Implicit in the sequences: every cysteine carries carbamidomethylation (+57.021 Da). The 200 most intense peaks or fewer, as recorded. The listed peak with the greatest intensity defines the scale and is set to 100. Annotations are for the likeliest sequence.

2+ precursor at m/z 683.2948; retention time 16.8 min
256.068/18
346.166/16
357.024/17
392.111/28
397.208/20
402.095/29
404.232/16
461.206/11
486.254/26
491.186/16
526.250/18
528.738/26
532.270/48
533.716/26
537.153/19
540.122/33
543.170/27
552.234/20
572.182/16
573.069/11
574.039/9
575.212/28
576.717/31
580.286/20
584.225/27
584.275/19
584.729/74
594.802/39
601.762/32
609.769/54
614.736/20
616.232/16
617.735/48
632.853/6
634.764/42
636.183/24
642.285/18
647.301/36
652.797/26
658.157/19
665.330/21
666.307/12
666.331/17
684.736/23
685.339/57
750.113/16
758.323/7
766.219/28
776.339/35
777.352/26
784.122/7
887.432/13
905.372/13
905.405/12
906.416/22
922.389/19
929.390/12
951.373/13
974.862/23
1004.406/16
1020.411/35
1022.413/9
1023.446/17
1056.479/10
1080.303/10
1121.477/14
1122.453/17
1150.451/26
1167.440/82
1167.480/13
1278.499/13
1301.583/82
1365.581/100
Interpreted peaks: 532.270 (y4) | 647.301 (y5) | 776.339 (y6) | 905.372 (y7) | 1020.411 (y8) | 1167.440 (y9) | 584.225 (y9^2) | 461.206 (b4) | 609.769 (b10^2) | 758.323 (y6-H2O) | 575.212 (y9-H2O^2) | 397.208 (b4-CH4SO) | 526.250 (b5-CH4SO) | 1365.581 (prec) | 392.111 (M(+15.99)DE internal)
Sequences that fit:
#1 VVM(+15.99)DEEDERVE | 99%
Chemical formula: C54H88N14O25S
Theoretical neutral mass: 1364.5766 Da
Precursor error: -1.1 ppm
Bonds covered: 7 of 10
Protein match: Transcription termination/antitermination protein NusA (nusA, A0A0H3C3M7)
Residues: 305-315
Protein's organism: Caulobacter vibrioides
Precursor neutral mass: 1364.575 Da
Specificity: one end was not made by the enzyme

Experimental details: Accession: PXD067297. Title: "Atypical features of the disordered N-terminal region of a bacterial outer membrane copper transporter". Source organism: Caulobacter vibrioides NA1000. Experimental condition: strain: NA1000; medium: PYE. The proteins were cleaved with trypsin. Instrument | timsTOF Pro.